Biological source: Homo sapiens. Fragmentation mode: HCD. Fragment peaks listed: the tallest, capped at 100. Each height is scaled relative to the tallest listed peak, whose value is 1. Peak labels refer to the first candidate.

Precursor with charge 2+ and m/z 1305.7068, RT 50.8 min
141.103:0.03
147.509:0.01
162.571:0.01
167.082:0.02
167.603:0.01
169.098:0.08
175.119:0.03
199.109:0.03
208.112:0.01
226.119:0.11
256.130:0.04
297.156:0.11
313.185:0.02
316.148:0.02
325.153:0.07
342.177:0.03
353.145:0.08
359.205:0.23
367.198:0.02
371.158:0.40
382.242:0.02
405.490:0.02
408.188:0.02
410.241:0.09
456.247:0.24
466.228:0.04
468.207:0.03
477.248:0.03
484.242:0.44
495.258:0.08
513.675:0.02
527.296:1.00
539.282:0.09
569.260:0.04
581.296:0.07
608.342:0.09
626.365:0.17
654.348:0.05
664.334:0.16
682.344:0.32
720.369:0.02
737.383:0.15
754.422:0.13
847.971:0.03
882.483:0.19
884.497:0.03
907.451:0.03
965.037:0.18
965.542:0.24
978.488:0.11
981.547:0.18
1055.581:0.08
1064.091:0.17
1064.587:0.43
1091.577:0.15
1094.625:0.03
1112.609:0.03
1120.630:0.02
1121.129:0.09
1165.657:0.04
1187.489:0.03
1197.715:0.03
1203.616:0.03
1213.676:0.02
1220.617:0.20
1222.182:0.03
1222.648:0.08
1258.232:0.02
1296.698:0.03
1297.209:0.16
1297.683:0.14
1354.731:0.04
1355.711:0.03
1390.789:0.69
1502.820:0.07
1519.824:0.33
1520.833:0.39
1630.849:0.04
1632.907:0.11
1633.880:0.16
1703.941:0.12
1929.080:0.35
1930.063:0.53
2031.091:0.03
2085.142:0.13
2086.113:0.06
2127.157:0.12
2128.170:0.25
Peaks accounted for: 175.119: y1; 359.205: y3; 527.296: y5; 626.365: y6; 754.422: y7; 882.483: y8; 981.547: y9; 1094.625: y10; 1165.657: y11; 1390.789: y13; 1519.824: y14; 1632.907: y15; 1703.941: y16; 1929.080: y18; 965.037: y18++; 2127.157: y20; 1064.091: y20++; 1120.630: y21++; 169.098: b2; 256.130: b3; 371.158: b4; 484.242: b5; 581.296: b6; 682.344: b7; 907.451: b9; 978.488: b10; 1091.577: b11; 1220.617: b12; 342.177: y3-NH3; 1502.820: y14-NH3; 1055.581: y20-NH3++; 353.145: b4-H2O; 466.228: b5-H2O; 664.334: b7-H2O; 141.103: a2; 456.247: a5; 654.348: a7; 1296.698: prec-H2O++; 1297.209: prec-NH3++; 199.109: internal PT; 226.119: internal PQ; 297.156: internal PQA; 410.241: internal PQAI; 495.258: internal PTPQA; 539.282: internal PQAIE; 608.342: internal PTPQAI; 965.542: y18++ isotope; 1520.833: y14 isotope; 2128.170: y20 isotope
Proposed peptide: PASDLPTPQAIEPQAIVQQVPAPSR [99%]
Mods: none
Formula: C115H188N32O37
Monoisotopic mass: 2609.3813 Da
Precursor mass error: +6.8 ppm
Explained intensity: 76%
Bonds covered: 19 of 24
Taxon: Homo sapiens
Order not fixed by the main ion series: P1-A2, P8-Q9, P13-Q14, P21-A22, P23-S24